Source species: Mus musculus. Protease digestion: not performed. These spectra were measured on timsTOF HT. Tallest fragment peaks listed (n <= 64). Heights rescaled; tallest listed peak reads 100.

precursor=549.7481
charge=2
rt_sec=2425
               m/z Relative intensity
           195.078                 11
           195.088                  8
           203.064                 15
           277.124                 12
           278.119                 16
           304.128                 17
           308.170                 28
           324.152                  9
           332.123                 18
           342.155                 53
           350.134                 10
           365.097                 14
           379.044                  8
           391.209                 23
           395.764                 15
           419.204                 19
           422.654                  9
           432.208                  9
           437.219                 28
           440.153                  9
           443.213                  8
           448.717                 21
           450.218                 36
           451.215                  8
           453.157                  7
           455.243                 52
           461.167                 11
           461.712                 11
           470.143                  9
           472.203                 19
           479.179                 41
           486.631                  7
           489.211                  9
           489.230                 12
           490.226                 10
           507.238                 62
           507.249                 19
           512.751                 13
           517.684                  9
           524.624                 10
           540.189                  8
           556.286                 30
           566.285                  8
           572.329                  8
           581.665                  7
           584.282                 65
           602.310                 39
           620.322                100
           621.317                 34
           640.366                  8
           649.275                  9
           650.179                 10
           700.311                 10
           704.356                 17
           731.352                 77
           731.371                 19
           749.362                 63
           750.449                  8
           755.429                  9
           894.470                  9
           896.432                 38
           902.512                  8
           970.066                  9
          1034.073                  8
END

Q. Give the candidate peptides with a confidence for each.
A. SDFEIGHFF (0.99)

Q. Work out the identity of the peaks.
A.
620.32 → y5
731.35 → y6-18
749.36 → y6
507.24 → y4
342.16 → GHF internal
455.24 → IGHF internal
479.18 → b4
896.43 → y7
450.22 → y3
308.17 → IGH internal
448.72 → y7(2+)
332.12 → b3-18
203.06 → b2
461.17 → b4-18
350.13 → b3
649.28 → b6

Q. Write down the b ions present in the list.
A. b2, b3, b4 and b6.

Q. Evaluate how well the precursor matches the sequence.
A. That is an error of -0.1 ppm, since the calculated m/z is 549.7482.